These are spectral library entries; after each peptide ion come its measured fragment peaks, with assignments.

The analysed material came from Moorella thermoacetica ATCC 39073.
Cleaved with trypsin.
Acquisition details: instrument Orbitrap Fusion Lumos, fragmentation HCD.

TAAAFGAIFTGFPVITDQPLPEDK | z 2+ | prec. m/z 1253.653
120.0812 7 imm. F
169.1338 5 internal PV-28
173.0925 10 b2
197.1288 8 internal PV
199.1081 6 internal PE-28
226.1188 7 b3-18
227.1026 5 internal PE
244.1295 27 b3
262.1400 17 y2
270.1452 6
276.1348 15 internal AFG
297.1561 7 b4-18
302.1505 9 internal GFP
310.2127 8 internal PVI
315.1669 15 b4
341.1829 5
342.1309 15 internal PED
347.1714 13 internal AAFG
354.1777 6
359.1719 7
372.1883 6
373.1855 12
403.1979 6 internal TGFP
411.2612 6 internal PVIT
417.2141 7
418.2094 13
425.2166 12
430.2090 9
443.2267 11
444.2250 12 b5-18
456.2245 5
470.2263 10 y4-18
474.2332 8
488.2362 100 y4
501.2466 29 b6-18
519.2565 12 b6
526.2881 12 internal PVITD
527.2731 6
543.3107 7
545.2742 8
552.2672 5 internal PLPED
555.2787 6
562.3012 9 a7
572.2839 36 b7-18
590.2946 24 b7
601.3210 6 y5
615.3498 6
654.3474 15 internal PVITDQ
685.3685 9 b8-18
698.3736 65 y6
703.3795 10 b8
751.4010 6
808.4219 12 y7-18
809.4074 40 y7-17
826.4316 10 y7
864.4845 10
941.4611 11 y8
1042.5066 22 y9
1155.5907 12 b12
1351.7133 43 b14
1498.7841 5 y13
1555.8036 13 y14
1656.8502 10 y15
1803.9274 10 y16
Est. probability: 99%

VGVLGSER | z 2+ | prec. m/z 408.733
120.0812 6
129.1026 37 a2
130.0866 23
136.0758 7
143.1182 15 internal LG-28
147.1131 35
154.0979 10
155.0818 22
157.0973 16 b2
158.0924 5 y1-17
171.1132 12 internal LG
172.1074 7
175.1193 28 y1
182.0926 11
183.0768 7
185.1651 13
201.1237 5
204.1346 5
211.1083 5
211.1442 10
215.1392 5
226.1192 6
228.1346 5
228.1708 5 a3
234.1451 16
242.1509 4
243.1336 10
246.1815 29
253.1299 5
254.1130 7
256.1658 15 b3
300.1560 12
310.1508 9
311.1337 7
347.2294 9
350.2057 5
357.2159 13 internal VLGS
371.1922 14
375.2243 7
391.2005 5
391.6559 6
395.2398 8
399.2296 14
419.2248 10
423.2351 14
431.1895 8 y4-17
448.2155 84 y4
460.3142 6
488.3099 7
524.2849 5
532.3101 6
544.2746 7 y5-17
545.3303 29
552.2782 29
561.2998 100 y5
589.3572 11
604.3422 9
616.3666 20
645.3956 6
660.3687 21 y6
687.4091 4
699.3996 5
700.3871 15
717.3917 95 y7
Est. probability: 99%

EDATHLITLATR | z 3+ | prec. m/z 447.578
120.0811 7
129.1026 6
130.0867 7
136.0760 11
147.1131 12
158.0928 6 y1-17
175.1193 24 y1
181.0610 12
185.1650 6
187.1444 17 internal IT-28
197.1289 17 internal IT-18
199.0717 11
215.1395 5 internal IT
227.0663 11 b2-18
239.1142 8 internal TH
251.1506 7 internal HL
259.1393 10 y2-17
260.1974 5
276.1669 19 y2
298.1037 5 b3-18
310.1505 8 internal ATH
330.1773 7 y3-17
347.2042 100 y3
352.1978 8 internal THL
358.6902 6
359.0284 7
361.0269 19
367.6956 10
423.2376 7 internal ATHL
432.2169 8 b8-18(2+)
437.2880 7
437.7473 17
460.2885 66 y4
462.7856 12 y8(2+)
467.2253 6
468.2257 7
469.6980 6
499.7139 9
508.2168 17
517.3088 7
518.2000 15
523.2975 7
536.2111 68 b5-18
543.3263 6 y5-18
555.2281 6
561.3367 91 y5
564.2349 15
583.7538 7
605.2596 6
613.7695 20
615.2958 7
621.2993 15
631.2833 5
633.3306 6
634.3292 11
649.2952 61 b6-18
650.2901 12
651.3562 9
667.3082 5 b6
674.4205 31 y6
762.3792 21 b7-18
787.5047 24 y7
845.4161 26
863.4274 7 b8-18
Est. probability: 99%

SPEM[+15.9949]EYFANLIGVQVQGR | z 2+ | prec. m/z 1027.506
110.0714 4
120.0814 6 imm. F
129.1025 4
136.0758 7 imm. Y
157.0976 19 a2
158.0923 5 y1-17
175.1191 22 y1
178.2473 58
185.0928 12 b2
186.0868 4 internal AN
199.1074 6 internal PE-28
217.0840 5
224.8907 4
227.1026 12 internal PE
232.1405 15 y2
259.0747 7 internal EM[+15.9949]-18
277.0858 19 internal EM[+15.9949]
285.1567 10 internal GVQ
296.1250 18 b3-18
302.1498 6
310.7342 5
314.1355 25 b3
360.2007 19 y3
374.1381 19 internal PEM[+15.9949]
388.1194 8
397.1747 8 b4-64
406.1244 5
440.1524 7
459.2720 14 y4
461.1726 17 b4
503.1821 15 internal PEM[+15.9949]E
526.2172 10 b5-64
527.1787 7
551.1818 6
562.2172 9 a5
570.3054 9 y5-17
572.3600 5
587.3257 35 y5
590.2128 20 b5
599.3171 14
638.2469 5
666.2398 7 internal PEM[+15.9949]EY
686.3875 10 y6
689.2735 9 b6-64
725.2836 14 a6
735.2720 6 b6-18
743.4166 100 y7
744.4109 21
753.2772 9 b6
810.3893 8
817.8950 5
856.4966 58 y8
897.4526 6
969.5851 31 y9
1038.4545 6
1066.6083 12 y10-17
1077.5342 7
1083.6261 61 y10
1154.6622 80 y11
1284.7224 7 y12-17
1301.7322 86 y12
1464.7933 47 y13
1593.8352 24 y14
1677.8938 8
Est. probability: 99%